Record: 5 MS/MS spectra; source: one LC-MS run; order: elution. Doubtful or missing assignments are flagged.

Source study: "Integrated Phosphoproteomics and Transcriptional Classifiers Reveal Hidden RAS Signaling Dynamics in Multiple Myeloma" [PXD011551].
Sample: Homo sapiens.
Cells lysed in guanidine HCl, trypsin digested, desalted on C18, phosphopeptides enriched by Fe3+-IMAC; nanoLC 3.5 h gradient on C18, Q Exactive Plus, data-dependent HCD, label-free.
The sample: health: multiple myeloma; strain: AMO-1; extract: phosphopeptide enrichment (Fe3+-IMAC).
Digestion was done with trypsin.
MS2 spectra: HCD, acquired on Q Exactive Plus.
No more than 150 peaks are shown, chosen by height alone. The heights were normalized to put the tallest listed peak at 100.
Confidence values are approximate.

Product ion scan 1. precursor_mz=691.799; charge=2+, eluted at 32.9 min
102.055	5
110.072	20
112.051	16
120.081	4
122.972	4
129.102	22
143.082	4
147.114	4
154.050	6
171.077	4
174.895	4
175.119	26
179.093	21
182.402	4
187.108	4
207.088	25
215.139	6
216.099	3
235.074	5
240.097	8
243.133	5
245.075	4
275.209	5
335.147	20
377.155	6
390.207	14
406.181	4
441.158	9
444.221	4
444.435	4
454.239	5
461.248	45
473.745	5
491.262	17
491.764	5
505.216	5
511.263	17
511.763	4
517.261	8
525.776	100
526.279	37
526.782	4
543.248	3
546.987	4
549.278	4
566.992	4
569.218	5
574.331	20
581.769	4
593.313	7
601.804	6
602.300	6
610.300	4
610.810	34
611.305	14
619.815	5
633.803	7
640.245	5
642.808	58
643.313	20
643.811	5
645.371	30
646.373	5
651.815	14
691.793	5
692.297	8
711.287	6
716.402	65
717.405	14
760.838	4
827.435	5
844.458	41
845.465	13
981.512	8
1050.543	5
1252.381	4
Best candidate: SM[Oxidation]S[Phospho]HQAAIASQR 98%
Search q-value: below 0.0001
Order not fixed by the main ion series: S1-M2, S10-Q11
Marked peaks: 175.12 = y1 | 390.21 = y3 | 461.25 = y4 | 574.33 = y5 | 645.37 = y6 | 716.40 = y7 | 844.46 = y8 | 981.51 = y9 | 491.26 = y9 2+ | 235.07 = b2 | 444.22 = y4-NH3 | 827.44 = y8-NH3 | 1050.54 = y10-H3PO4 | 525.78 = y10-H3PO4 2+ | 171.08 = b2-CH4SO | 441.16 = b4-H3PO4 | 569.22 = b5-H3PO4 | 640.25 = b6-H3PO4 | 711.29 = b7-H3PO4 | 642.81 = parent-H3PO4 2+ | 691.79 = parent 2+ | 143.08 = int. AA | 216.10 = int. SQ | 110.07 = H immonium | 491.76 = y9 2+ isotope | 526.28 = y10-H3PO4 2+ isotope | 526.78 = y10-H3PO4 2+ 2nd isotope | 643.31 = parent-H3PO4 2+ isotope | 643.81 = parent-H3PO4 2+ 2nd isotope | 646.37 = y6 isotope | 692.30 = parent 2+ isotope | 717.41 = y7 isotope | 845.47 = y8 isotope

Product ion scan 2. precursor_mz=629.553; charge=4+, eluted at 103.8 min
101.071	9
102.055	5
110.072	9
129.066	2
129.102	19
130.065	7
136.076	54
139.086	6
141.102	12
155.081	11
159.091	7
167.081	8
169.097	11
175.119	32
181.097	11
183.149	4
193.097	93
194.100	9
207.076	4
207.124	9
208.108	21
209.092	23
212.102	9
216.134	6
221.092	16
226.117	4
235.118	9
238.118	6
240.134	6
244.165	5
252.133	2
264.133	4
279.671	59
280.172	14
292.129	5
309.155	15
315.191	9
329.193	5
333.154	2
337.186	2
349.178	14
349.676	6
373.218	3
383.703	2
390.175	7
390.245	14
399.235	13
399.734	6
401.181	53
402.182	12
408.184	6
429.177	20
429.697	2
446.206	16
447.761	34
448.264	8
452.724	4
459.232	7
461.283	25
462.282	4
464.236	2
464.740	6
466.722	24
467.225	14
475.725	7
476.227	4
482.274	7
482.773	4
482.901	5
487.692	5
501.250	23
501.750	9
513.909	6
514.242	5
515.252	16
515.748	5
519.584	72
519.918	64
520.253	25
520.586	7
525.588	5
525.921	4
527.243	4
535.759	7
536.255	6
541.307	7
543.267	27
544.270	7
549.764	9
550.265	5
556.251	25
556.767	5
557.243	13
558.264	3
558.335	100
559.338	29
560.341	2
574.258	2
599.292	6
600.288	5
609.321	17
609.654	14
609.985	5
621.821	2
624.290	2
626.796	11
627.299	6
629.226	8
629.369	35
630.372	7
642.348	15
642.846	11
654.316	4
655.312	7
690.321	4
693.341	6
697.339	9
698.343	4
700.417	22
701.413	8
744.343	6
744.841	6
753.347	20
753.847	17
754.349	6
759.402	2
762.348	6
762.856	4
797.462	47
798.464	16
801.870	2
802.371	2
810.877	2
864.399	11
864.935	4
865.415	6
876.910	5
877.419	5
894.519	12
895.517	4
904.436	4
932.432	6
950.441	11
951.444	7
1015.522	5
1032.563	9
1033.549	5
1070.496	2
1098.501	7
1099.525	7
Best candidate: QPGYQPPNPHPGPSS[Phospho]PPAAPASKR 85%; alternatively QPGYQPPNPHPGPS[Phospho]SPPAAPASKR 5%
Order not fixed by the main ion series: Q1-P2, G3-Y4, P6-S15, S22-K23
Marked peaks for the leading candidate: 175.12 = y1 | 390.25 = y3 | 461.28 = y4 | 558.34 = y5 | 279.67 = y5 2+ | 315.19 = y6 2+ | 700.42 = y7 | 797.46 = y8 | 399.24 = y8 2+ | 894.52 = y9 | 447.76 = y9 2+ | 226.12 = b2 | 446.21 = b4 | 574.26 = b5 | 373.22 = y3-NH3 | 541.31 = y5-NH3 | 482.27 = y10-H3PO4 2+ | 865.42 = y17-H2O 2+ | 208.11 = b2-H2O | 209.09 = b2-NH3 | 429.18 = b4-NH3 | 556.25 = b5-H2O | 864.40 = b8-H2O | 1098.50 = b10-H2O | 549.76 = b10-H2O 2+ | 626.80 = b12-H2O 2+ | 762.35 = b15-H3PO4 2+ | 810.88 = b16-H3PO4 2+ | 101.07 = a1 | 141.10 = int. PA-CO | 155.08 = int. PG | 169.10 = int. PA | 193.10 = int. GY-CO | 207.12 = int. PH-CO | 212.10 = int. PN | 216.13 = int. SK | 221.09 = int. GY | 235.12 = int. PH | 240.13 = int. PAA | 252.13 = int. PGP | 264.13 = int. YQ-CO | 292.13 = int. YQ | 309.16 = int. PPN | 337.19 = int. PPAA | 543.27 = int. PPNPH | 600.29 = int. PNPHPG | 110.07 = H immonium | 136.08 = Y immonium | 194.10 = int. GY-CO isotope | 280.17 = y5 2+ isotope | 399.73 = y8 2+ isotope | 448.26 = y9 2+ isotope | 482.77 = y10-H3PO4 2+ isotope | 544.27 = int. PPNPH isotope | 550.27 = b10-H2O 2+ isotope | 559.34 = y5 isotope | 560.34 = y5 2nd isotope | 627.30 = b12-H2O 2+ isotope | 798.46 = y8 isotope | 895.52 = y9 isotope

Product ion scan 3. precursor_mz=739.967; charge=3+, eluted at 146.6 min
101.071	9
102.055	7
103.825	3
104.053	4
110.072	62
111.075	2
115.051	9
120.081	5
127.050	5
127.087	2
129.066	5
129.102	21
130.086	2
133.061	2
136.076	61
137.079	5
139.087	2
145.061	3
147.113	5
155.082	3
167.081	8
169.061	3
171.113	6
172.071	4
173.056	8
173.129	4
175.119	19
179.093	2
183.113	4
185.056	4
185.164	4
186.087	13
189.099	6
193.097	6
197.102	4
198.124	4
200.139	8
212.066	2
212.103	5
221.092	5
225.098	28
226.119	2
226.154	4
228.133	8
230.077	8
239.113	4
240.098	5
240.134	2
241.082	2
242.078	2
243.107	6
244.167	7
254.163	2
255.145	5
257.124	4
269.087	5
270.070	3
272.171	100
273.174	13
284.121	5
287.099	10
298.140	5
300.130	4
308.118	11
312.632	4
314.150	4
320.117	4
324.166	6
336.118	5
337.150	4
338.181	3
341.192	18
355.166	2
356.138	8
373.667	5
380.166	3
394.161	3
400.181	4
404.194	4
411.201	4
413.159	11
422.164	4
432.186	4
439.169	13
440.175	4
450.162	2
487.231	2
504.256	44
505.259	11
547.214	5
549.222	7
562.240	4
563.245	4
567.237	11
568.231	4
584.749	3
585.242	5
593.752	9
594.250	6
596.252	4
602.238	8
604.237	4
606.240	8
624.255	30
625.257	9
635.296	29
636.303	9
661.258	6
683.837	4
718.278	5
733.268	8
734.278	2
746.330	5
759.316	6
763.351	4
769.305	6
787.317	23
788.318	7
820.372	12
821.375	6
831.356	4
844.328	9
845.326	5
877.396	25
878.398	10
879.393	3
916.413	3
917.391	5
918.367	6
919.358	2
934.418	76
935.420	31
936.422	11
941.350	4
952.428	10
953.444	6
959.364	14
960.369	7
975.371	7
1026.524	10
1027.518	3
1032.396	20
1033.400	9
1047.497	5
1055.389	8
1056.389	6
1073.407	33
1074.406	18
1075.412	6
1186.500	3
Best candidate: HSMGPGGYGDNLGGGQMYS[Phospho]PR 99%
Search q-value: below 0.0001
Order not fixed by the main ion series: H1-S2, P5-G6, G9-D10, G14-Q16
Marked peaks: 175.12 = y1 | 272.17 = y2 | 439.17 = y3 | 602.24 = y4 | 733.27 = y5 | 975.37 = y8 | 1032.40 = y9 | 225.10 = b2 | 356.14 = b3 | 413.16 = b4 | 567.24 = b6 | 284.12 = b6 2+ | 624.26 = b7 | 312.63 = b7 2+ | 787.32 = b8 | 394.16 = b8 2+ | 959.36 = b10 | 1073.41 = b11 | 1186.50 = b12 | 593.75 = b12 2+ | 254.16 = y2-H2O | 255.15 = y2-NH3 | 341.19 = y3-H3PO4 | 504.26 = y4-H3PO4 | 635.30 = y5-H3PO4 | 763.35 = y6-H3PO4 | 422.16 = y6-H2O 2+ | 820.37 = y7-H3PO4 | 877.40 = y8-H3PO4 | 934.42 = y9-H3PO4 | 1047.50 = y10-H3PO4 | 549.22 = b6-H2O | 606.24 = b7-H2O | 769.31 = b8-H2O | 941.35 = b10-H2O | 1055.39 = b11-H2O | 584.75 = b12-H2O 2+ | 585.24 = b12-NH3 2+ | 197.10 = a2 | 115.05 = int. GG | 127.09 = int. GP-CO | 145.06 = int. GD-CO | 155.08 = int. GP | 171.11 = int. LG | 172.07 = int. GGG | 173.06 = int. GD | 186.09 = int. GQ | 193.10 = int. GY-CO | 200.14 = int. NL-CO | 212.10 = int. GPG | 221.09 = int. GY | 228.13 = int. NL | 230.08 = int. DN | 243.11 = int. GGQ | 287.10 = int. GDN | 300.13 = int. GGGQ | 336.12 = int. YGD | 400.18 = int. GDNL | 432.19 = int. PGGYG | 450.16 = int. YGDN | 547.21 = int. PGGYGD | 101.07 = Q immonium | 104.05 = M immonium | 110.07 = H immonium | 136.08 = Y immonium | 111.08 = H immonium isotope | 137.08 = Y immonium isotope | 273.17 = y2 isotope | 440.18 = y3 isotope | 505.26 = y4-H3PO4 isotope | 594.25 = b12 2+ isotope | 625.26 = b7 isotope | 636.30 = y5-H3PO4 isotope | 734.28 = y5 isotope | 788.32 = b8 isotope | 821.38 = y7-H3PO4 isotope | 878.40 = y8-H3PO4 isotope | 935.42 = y9-H3PO4 isotope | 936.42 = y9-H3PO4 2nd isotope | 960.37 = b10 isotope | 1033.40 = y9 isotope | 1056.39 = b11-H2O isotope | 1074.41 = b11 isotope | 1075.41 = b11 2nd isotope

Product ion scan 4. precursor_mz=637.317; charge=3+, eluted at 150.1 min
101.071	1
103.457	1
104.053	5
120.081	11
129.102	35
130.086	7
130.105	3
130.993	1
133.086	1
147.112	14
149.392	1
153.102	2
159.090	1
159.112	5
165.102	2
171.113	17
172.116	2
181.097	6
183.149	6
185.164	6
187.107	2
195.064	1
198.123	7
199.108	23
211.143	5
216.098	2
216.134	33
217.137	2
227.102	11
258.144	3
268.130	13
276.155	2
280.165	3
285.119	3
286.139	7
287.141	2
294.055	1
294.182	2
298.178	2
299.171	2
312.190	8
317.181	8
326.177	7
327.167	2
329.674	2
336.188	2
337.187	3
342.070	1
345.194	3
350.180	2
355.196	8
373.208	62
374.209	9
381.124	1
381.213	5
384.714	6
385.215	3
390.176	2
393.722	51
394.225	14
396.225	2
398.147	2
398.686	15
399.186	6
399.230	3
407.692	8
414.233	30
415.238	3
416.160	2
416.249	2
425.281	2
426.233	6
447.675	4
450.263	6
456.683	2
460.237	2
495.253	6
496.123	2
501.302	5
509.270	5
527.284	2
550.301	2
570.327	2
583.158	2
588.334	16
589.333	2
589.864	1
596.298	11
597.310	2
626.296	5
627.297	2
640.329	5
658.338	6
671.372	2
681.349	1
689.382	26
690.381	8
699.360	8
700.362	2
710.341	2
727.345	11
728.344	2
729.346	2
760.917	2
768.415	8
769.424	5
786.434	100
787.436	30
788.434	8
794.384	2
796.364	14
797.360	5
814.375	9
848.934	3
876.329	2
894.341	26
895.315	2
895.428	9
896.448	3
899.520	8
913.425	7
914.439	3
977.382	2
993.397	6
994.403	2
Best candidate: TPLSQS[Phospho]MSVLPTSKPEK 80%; alternatively TPLSQSMS[Phospho]VLPTSKPEK 10%; alternatively TPLS[Phospho]QSMSVLPTSKPEK 10%
Marked peaks for the leading candidate: 147.11 = y1 | 276.16 = y2 | 373.21 = y3 | 187.11 = y3 2+ | 501.30 = y4 | 588.33 = y5 | 689.38 = y6 | 345.19 = y6 2+ | 786.43 = y7 | 393.72 = y7 2+ | 899.52 = y8 | 450.26 = y8 2+ | 199.11 = b2 | 312.19 = b3 | 527.28 = b5 | 129.10 = y1-H2O | 130.09 = y1-NH3 | 258.14 = y2-H2O | 355.20 = y3-H2O | 570.33 = y5-H2O | 671.37 = y6-H2O | 336.19 = y6-H2O 2+ | 384.71 = y7-H2O 2+ | 181.10 = b2-H2O | 294.18 = b3-H2O | 381.21 = b4-H2O | 509.27 = b5-H2O | 596.30 = b6-H3PO4 | 727.35 = b7-H3PO4 | 814.38 = b8-H3PO4 | 894.34 = b8-H2O | 171.11 = a2 | 183.15 = int. PL-CO | 198.12 = int. SK-H2O | 211.14 = int. PL | 216.10 = int. SQ | 216.13 = int. SK | 227.10 = int. PE | 268.13 = int. PTS-H2O | 280.17 = int. PLS-H2O | 286.14 = int. PTS | 298.18 = int. PLS | 299.17 = int. TSK-H2O | 317.18 = int. TSK | 414.23 = int. PTSK | 426.23 = int. PLSQ | 640.33 = int. PTSKPE | 101.07 = Q immonium | 104.05 = M immonium | 130.11 = y1-H2O isotope | 172.12 = a2 isotope | 217.14 = int. SK isotope | 287.14 = int. PTS isotope | 374.21 = y3 isotope | 385.22 = y7-H2O 2+ isotope | 394.23 = y7 2+ isotope | 415.24 = int. PTSK isotope | 589.33 = y5 isotope | 690.38 = y6 isotope | 728.34 = b7-H3PO4 isotope | 729.35 = b7-H3PO4 2nd isotope | 787.44 = y7 isotope | 788.43 = y7 2nd isotope

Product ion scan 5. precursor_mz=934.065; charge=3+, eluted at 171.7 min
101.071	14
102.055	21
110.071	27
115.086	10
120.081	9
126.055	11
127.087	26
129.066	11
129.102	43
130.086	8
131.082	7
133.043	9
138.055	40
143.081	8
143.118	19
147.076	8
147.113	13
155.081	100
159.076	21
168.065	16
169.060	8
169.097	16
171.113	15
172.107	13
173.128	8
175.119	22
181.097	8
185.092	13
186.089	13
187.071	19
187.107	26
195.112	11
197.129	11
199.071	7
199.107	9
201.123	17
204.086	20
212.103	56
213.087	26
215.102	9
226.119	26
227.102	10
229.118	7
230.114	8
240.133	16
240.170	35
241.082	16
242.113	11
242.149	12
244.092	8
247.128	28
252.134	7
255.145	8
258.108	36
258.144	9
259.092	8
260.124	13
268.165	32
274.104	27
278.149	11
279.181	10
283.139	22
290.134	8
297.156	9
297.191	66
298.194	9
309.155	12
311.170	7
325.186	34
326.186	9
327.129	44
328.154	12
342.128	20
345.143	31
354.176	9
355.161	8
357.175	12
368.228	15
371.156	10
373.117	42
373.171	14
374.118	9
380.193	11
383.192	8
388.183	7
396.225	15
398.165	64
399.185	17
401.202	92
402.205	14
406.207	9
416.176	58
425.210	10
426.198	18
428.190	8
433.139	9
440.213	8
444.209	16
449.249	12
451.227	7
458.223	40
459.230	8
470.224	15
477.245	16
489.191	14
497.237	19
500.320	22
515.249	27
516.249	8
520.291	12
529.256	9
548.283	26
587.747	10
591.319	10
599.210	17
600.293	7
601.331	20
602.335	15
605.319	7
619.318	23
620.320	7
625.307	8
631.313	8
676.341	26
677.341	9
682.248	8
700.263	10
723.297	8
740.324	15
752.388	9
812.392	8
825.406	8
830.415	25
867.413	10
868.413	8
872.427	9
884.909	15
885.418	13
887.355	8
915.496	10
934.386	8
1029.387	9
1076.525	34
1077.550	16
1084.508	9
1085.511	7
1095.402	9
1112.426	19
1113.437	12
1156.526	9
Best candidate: VSADAAPDC[Carbamidomethyl]PETSNQT[Phospho]PPGPGAAAGPGID 70%; alternatively VSADAAPDC[Carbamidomethyl]PETS[Phospho]NQTPPGPGAAAGPGID 15%; alternatively VSADAAPDC[Carbamidomethyl]PET[Phospho]SNQTPPGPGAAAGPGID 5%
Marked peaks for the leading candidate: 247.13 = y2 | 401.20 = y4 | 458.22 = y5 | 529.26 = y6 | 600.29 = y7 | 825.41 = y10 | 1076.53 = y13 | 187.11 = b2 | 258.14 = b3 | 373.17 = b4 | 444.21 = b5 | 515.25 = b6 | 887.36 = b9 | 229.12 = y2-H2O | 383.19 = y4-H2O | 440.21 = y5-H2O | 169.10 = b2-H2O | 240.13 = b3-H2O | 355.16 = b4-H2O | 426.20 = b5-H2O | 497.24 = b6-H2O | 101.07 = Q immonium | 102.06 = E immonium | 133.04 = C(cam) immonium | 402.21 = y4 isotope | 459.23 = y5 isotope | 516.25 = b6 isotope